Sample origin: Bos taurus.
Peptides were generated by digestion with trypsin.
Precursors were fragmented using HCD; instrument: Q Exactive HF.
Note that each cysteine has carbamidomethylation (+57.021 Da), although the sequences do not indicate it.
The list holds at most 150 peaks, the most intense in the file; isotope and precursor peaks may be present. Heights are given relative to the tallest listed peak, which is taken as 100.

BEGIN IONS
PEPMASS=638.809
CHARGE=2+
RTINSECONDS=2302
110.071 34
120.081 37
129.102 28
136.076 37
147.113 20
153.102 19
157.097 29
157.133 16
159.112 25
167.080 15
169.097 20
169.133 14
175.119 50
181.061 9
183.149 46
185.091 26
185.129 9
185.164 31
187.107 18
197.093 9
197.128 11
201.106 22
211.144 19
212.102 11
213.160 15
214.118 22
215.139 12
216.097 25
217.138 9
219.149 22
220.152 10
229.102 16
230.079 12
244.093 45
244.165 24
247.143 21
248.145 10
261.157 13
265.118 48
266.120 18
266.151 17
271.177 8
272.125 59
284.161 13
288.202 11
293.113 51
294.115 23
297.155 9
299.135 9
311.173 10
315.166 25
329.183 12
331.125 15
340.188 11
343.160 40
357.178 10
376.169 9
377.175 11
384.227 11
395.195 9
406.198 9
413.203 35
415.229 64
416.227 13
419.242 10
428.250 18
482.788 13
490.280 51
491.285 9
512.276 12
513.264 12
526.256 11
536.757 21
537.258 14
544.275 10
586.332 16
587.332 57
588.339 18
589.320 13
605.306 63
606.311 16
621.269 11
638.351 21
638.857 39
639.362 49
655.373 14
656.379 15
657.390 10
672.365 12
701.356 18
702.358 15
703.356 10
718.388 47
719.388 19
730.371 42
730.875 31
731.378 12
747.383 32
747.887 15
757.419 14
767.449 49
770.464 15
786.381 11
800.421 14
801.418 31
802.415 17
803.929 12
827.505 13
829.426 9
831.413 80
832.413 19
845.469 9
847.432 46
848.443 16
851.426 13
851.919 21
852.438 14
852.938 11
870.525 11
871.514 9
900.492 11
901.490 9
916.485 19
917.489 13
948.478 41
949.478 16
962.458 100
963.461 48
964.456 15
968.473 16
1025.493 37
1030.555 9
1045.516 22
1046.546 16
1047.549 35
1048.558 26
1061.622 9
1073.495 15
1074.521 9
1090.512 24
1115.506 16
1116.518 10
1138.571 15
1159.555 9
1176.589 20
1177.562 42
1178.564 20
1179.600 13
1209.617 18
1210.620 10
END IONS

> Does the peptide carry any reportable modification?
No, none.

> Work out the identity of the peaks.
175.119 y1, 288.202 y2, 419.242 y3, 490.280 y4, 605.306 y5, 718.388 y6, 847.432 y7, 962.458 y8, 1090.512 y9, 187.107 b2, 315.166 b3, 271.177 y2-NH3, 829.426 y7-H2O, 1073.495 y9-NH3, 536.757 y9-H2O++, 169.097 b2-H2O, 297.155 b3-H2O, 159.112 a2, 331.125 internal SQD, 491.285 y4 13C, 537.258 y9-H2O++ 13C, 606.311 y5 13C, 719.388 y6 13C, 848.443 y7 13C, 963.461 y8 13C, 964.456 y8 13C2

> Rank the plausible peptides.
VSQDELDAMIR
Confidence in the match: 99%
Likely co-fragmented peptide: VGDAIPSVEVFEKEPGNK, charge 3, m/z 639.00; its peaks: 147.113 y1, 157.097 b2, 261.157 y2, 272.125 b3, 343.160 b4, 415.229 y4, 544.275 y5, 672.365 y6, 948.478 y8, 1047.549 y9, 1176.589 y10